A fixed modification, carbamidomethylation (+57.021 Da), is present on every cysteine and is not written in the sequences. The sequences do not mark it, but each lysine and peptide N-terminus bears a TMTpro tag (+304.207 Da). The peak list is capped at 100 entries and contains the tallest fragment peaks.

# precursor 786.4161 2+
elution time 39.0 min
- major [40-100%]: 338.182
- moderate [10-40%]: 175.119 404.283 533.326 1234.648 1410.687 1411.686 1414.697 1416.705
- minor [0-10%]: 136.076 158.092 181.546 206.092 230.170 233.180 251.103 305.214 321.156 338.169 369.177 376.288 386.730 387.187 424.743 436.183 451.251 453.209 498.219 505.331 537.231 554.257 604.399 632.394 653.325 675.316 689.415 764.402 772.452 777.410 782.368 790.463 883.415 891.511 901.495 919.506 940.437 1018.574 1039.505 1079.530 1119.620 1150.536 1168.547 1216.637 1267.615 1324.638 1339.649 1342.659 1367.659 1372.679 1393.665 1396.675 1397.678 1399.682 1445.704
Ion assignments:
175.119	y1
338.182	y2
453.209	y3
554.257	y4
653.325	y5
782.368	y6
883.415	y7
940.437	y8
1039.505	y9
1168.547	y10
404.283	b1
533.326	b2
632.394	b3
689.415	b4
790.463	b5
919.506	b6
1018.574	b7
1119.620	b8
1234.648	b9
158.092	y1-NH3
321.156	y2-NH3
436.183	y3-NH3
537.231	y4-NH3
1150.536	y10-H2O
772.452	b5-H2O
901.495	b6-H2O
1216.637	b9-H2O
376.288	a1
505.331	a2
604.399	a3
891.511	a6
777.410	precursor-H2O^2
387.187	int. EVGT
136.076	imm(Y)
305.214	tag ion
Top hit: VEVGTEVTDYR 99%
Elemental formula: C62[13C]7H111N15[15N]2O24
Theoretical neutral mass: 1570.8163 Da
Precursor mass error: +0.8 ppm
Bonds covered: 10 of 10
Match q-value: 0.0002
Protein match: Acetyl-CoA carboxylase 1 (Acaca, Q5SWU9)
Protein positions: 1409-1419
Order not shown by the fragments: none

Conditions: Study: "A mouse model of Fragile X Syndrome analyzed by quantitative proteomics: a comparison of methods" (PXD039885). Organism of origin: Mus musculus. Experimental condition: material: cerebellum; tmt mix: wild type and Fmr1 knockout. Digestion enzyme: trypsin. MS2 spectra: HCD, acquired on Orbitrap Eclipse.